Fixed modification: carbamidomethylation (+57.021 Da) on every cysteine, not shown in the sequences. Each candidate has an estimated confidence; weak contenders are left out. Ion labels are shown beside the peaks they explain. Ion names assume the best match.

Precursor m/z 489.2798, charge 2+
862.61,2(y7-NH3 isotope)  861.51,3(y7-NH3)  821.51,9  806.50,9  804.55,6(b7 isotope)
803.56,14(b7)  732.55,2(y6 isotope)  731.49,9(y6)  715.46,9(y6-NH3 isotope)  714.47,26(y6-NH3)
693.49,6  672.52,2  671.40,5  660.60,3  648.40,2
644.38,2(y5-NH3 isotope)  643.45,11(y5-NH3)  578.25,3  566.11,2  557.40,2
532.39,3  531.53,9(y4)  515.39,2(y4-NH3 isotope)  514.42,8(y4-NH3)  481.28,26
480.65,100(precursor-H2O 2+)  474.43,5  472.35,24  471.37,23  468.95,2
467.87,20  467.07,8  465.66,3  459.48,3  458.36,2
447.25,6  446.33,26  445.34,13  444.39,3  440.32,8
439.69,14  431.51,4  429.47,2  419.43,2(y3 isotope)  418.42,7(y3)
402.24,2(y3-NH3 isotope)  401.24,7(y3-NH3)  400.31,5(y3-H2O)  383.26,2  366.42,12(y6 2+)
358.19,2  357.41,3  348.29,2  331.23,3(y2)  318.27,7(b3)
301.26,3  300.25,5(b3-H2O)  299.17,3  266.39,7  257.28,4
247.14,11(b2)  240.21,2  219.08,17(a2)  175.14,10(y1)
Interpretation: VFAEISRR
Conf.: 0.99
Mods: none
Chemical formula: C43H72N14O12
Calculated mass: 976.5454 Da
Error: -0.4 ppm
Matched intensity: 52%
Cleavages seen: 6 of 7
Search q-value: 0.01
From protein: Glutamate-1-semialdehyde 2,1-aminomutase (hemL, P30949)
Position in protein: 423-430
Protein's organism: Bacillus subtilis
Residues whose order the peaks leave open: V1-F2

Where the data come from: The sample under study is from Bacillus subtilis subsp. subtilis str. 168. Enzyme used for proteolysis: trypsin. Acquired with CID fragmentation. Low-resolution MS/MS; allow 0.5 m/z on fragment masses.